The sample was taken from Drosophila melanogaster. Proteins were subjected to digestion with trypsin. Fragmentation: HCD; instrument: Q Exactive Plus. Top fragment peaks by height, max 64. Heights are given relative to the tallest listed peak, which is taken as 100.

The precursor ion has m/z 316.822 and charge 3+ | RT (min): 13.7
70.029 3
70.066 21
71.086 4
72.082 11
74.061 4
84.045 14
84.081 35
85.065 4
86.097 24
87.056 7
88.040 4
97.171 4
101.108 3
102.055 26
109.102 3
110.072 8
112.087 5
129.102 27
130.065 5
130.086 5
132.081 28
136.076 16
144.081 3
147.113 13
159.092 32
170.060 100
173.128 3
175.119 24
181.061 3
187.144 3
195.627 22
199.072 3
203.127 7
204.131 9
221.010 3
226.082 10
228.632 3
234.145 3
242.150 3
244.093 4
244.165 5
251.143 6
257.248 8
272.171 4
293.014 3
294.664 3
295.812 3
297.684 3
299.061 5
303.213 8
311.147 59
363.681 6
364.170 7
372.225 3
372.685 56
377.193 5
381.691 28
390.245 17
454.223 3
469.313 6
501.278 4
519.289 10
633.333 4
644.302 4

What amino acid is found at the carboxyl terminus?
Arginine (R)

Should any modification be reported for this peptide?
Modifications to report: none.

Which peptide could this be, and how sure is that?
1. WENESKR 99%

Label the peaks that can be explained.
84.045 is imm(E-H2O), 84.081 is imm(K-NH3), 87.056 is imm(N), 101.108 is imm(K), 102.055 is imm(E), 112.087 is imm(R-NH3), 159.092 is imm(W), 175.119 is y1, 195.627 is y3++, 251.143 is y4-H2O++, 303.213 is y2, 311.147 is precursor-NH3+++, 372.685 is y6-H2O++, 381.691 is y6++, 390.245 is y3, 501.278 is y4-H2O, 519.289 is y4, 633.333 is y5

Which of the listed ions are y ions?
y1, y2, y3, y4, y5 and y6.

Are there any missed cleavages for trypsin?
The number of missed sites is 1: after K6.

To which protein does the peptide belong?
Pre-mRNA-processing factor 39 (Prp39, Q7KRW8), residues 495 to 501 (other genes whose proteins hold it: 1).